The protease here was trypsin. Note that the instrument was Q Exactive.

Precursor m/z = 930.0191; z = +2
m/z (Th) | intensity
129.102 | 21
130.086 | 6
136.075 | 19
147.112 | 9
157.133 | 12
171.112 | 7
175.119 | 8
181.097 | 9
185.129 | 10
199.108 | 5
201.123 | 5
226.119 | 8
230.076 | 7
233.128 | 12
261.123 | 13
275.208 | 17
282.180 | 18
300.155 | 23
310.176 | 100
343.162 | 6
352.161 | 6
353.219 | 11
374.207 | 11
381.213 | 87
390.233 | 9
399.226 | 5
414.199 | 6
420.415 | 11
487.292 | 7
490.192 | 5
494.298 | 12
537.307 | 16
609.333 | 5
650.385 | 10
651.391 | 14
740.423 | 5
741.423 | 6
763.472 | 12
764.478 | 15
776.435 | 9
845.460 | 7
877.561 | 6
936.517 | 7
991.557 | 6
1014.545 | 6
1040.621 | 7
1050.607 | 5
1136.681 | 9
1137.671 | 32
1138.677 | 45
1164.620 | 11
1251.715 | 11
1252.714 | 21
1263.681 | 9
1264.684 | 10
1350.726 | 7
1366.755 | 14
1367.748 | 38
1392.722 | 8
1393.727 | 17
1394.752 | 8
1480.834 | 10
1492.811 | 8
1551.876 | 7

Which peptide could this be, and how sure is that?
(pyro)-QVVALDNPYILLFDKK 99%

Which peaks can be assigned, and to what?
147.112 y1; 275.208 y2; 390.233 y3; 537.307 y4; 650.385 y5; 763.472 y6; 1136.681 y9; 310.176 b3; 381.213 b4; 494.298 b5; 609.333 b6; 129.102 y1-H2O; 130.086 y1-NH3; 282.180 a3; 353.219 a4; 300.155 int. ALD; 343.162 int. LDN; 374.207 int. PYI; 399.226 int. VALD; 414.199 int. ALDN; 487.292 int. PYIL; 490.192 int. DNPY; 136.075 imm(Y)

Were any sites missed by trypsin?
The sequence shows 1: after K15.

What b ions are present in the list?
b3, b4, b5 and b6.

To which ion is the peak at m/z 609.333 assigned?
At m/z 609.333: b6, corresponding to the first 6 residues (QVVALD), charge 1+.

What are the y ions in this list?
y1, y2, y3, y4, y5, y6 and y9.